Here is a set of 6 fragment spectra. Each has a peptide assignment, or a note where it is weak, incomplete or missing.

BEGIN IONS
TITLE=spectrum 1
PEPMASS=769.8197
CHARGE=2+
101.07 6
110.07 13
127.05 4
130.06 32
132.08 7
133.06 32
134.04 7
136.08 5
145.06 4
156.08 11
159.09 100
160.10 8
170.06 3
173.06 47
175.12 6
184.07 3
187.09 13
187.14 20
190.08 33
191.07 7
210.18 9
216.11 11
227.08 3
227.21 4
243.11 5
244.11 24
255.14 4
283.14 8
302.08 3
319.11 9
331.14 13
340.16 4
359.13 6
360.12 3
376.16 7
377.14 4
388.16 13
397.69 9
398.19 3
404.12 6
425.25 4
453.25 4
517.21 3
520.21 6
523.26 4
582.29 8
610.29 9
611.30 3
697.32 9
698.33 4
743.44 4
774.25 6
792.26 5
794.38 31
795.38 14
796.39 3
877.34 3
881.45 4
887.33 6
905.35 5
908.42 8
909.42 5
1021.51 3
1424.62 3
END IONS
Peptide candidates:
1) (ac)-C(cam)RKLGSPSST(ph)S(ph)R with an M+1 precursor (50%)
2) (ac)-C(cam)RKLGSPSS(ph)TS(ph)R with an M+1 precursor (15%)
3) (ac)-C(cam)RKLGSPSS(ph)T(ph)SR with an M+1 precursor (10%)
4) none of these (25%)
Neutral mass: 1537.625 Da (M+1 peak)
Peak annotations, assuming the first: y2-H3PO4 at 244.11; a2 at 331.14; b2 at 359.13; y6++ at 397.69; y3-H3PO4 at 425.25; y3 at 523.26; b4-H2O at 582.29; y4 at 610.29; y4 iso1 at 611.30; y5 at 697.32; y5 iso1 at 698.33; y6 at 794.38; y6 iso1 at 795.38; y7 at 881.45

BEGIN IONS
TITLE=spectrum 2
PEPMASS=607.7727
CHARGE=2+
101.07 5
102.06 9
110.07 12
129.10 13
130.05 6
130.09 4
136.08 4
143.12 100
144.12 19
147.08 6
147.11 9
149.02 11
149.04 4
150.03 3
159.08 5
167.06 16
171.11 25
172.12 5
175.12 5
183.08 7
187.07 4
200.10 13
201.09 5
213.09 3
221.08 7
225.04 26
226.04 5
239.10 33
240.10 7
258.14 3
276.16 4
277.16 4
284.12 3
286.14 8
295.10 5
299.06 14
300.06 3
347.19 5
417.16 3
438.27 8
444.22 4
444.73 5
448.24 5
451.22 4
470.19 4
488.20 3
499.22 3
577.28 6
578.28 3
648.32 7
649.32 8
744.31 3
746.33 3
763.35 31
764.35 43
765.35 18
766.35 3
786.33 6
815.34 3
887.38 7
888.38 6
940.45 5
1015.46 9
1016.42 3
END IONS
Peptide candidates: none found
Neutral mass: 1213.531 Da

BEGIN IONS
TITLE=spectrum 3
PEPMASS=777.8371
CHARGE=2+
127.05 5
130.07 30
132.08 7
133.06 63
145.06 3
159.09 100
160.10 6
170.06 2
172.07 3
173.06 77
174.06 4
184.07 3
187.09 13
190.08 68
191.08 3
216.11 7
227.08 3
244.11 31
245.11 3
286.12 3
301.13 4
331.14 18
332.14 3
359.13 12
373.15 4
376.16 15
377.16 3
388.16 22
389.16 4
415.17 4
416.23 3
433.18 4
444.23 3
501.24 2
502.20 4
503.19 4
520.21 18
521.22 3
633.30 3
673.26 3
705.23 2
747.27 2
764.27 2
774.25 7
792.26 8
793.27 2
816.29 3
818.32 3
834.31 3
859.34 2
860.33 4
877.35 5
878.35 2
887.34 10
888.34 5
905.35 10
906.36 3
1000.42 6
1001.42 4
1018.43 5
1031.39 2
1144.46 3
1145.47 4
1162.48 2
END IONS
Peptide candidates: unassigned
Neutral mass: 1553.660 Da

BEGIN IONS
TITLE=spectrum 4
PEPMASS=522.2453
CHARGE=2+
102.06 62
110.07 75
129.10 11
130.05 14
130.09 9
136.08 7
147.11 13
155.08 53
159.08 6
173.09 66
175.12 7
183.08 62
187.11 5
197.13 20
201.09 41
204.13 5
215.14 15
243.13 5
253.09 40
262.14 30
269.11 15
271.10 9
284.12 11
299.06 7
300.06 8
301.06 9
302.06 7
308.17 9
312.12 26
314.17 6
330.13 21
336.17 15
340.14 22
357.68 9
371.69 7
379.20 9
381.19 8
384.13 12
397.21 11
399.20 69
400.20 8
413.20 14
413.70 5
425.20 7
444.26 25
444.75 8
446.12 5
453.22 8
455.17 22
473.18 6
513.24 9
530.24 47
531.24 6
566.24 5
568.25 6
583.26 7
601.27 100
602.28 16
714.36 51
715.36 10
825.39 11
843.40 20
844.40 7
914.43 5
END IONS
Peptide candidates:
1) ESLLASST(ph)R (40%)
2) ESLLAS(ph)STR (35%)
3) ESLLASS(ph)TR (25%)
Neutral mass: 1042.476 Da
Peak annotations, assuming the first: a1 at 102.06; y1 at 175.12; y5++ at 301.06; b3-H2O at 312.12; b3 at 330.13; y6++ at 357.68; y4 at 530.24; y4 iso1 at 531.24; y5 at 601.27; y5 iso1 at 602.28; y6 at 714.36; y6 iso1 at 715.36; y8 at 914.43

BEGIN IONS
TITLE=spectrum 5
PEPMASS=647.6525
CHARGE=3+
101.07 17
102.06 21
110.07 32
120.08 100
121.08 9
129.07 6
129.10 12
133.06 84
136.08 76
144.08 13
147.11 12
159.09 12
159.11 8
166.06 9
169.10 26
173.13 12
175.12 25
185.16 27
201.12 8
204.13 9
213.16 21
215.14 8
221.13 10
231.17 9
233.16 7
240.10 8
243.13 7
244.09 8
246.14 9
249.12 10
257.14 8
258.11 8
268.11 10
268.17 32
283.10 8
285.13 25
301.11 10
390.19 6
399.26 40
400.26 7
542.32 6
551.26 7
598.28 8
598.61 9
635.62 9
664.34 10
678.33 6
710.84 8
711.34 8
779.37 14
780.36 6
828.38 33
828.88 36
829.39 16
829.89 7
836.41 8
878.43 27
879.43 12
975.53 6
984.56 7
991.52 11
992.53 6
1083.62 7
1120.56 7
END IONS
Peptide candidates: unassigned
Neutral mass: 1939.936 Da

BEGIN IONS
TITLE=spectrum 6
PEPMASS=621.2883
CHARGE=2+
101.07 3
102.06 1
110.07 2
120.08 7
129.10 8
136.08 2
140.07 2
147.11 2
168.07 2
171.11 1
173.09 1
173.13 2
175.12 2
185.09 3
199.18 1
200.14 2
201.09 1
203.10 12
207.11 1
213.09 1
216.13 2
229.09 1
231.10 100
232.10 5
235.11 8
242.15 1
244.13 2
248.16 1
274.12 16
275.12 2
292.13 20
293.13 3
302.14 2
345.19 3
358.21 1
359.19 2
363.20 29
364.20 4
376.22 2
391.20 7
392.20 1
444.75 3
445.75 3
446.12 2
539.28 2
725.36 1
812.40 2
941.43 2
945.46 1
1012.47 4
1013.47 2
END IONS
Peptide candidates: no reliable match
Neutral mass: 1240.562 Da

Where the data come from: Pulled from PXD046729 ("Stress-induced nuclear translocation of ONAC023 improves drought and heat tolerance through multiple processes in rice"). The origin of the sample is Oryza sativa. The study asks how the rice NAC transcription factor ONAC023 is moved into the nucleus under drought and heat stress. Anti-FLAG immunoprecipitation followed by mass spectrometry was done on seedlings of a line overexpressing FLAG-tagged ONAC023 and on wild-type seedlings, after drought or heat stress, in two repeats, to find interacting proteins. Seedlings crosslinked with EGS and formaldehyde, proteins extracted and immunoprecipitated with anti-FLAG magnetic beads, eluted, briefly run on SDS-PAGE, in-gel trypsin digestion; LC-MS/MS on Orbitrap Velos Pro. The instrument in this experiment was LTQ Orbitrap Velos. Fragment masses are of low resolution, good to about 0.5 m/z.